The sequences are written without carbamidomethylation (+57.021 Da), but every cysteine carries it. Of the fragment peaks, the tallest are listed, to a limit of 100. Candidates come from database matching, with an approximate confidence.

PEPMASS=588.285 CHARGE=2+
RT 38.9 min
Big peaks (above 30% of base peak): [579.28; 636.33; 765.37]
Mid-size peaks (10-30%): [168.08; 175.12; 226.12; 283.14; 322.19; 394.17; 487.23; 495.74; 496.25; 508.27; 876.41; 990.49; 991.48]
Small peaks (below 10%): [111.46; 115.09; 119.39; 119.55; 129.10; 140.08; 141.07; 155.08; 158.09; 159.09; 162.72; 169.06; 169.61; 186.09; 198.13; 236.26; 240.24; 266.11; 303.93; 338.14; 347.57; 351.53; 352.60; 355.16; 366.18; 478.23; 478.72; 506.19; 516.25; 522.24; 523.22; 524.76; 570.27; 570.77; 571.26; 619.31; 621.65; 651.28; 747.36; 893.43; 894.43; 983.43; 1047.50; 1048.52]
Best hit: QGPQEQWFR
Assignment confidence: near certain, 99%
Alternative assignments: none
PTMs: none
Calculated mass: 1174.5520 Da
Intensity explained: 82%
Bond coverage: 8 of 8
Protein's organism: Homo sapiens
Stretches of unproven order: none
Explained peaks: internal GP at 155.08 | a2 at 158.09 | imm W at 159.09 | b2-H2O at 168.08 | b2-NH3 at 169.06 | y1 at 175.12 | b2 at 186.09 | internal PQ-CO at 198.13 | internal PQ at 226.12 | b3-NH3 at 266.11 | b3 at 283.14 | y2 at 322.19 | internal PQE at 355.16 | b4-NH3 at 394.17 | y7-NH3++ at 487.23 | y7++ at 495.74 | y7++ isotope at 496.25 | y3 at 508.27 | b5-H2O at 522.24 | b5-NH3 at 523.22 | precursor-H2O++ at 579.28 | y4-NH3 at 619.31 | y4 at 636.33 | b6-NH3 at 651.28 | y5-H2O at 747.36 | y5 at 765.37 | y6-NH3 at 876.41 | y6 at 893.43 | y7 at 990.49 | y8 at 1047.50

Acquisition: The sample material stems from Homo sapiens. Proteins were digested with trypsin. Fragmentation was done with HCD.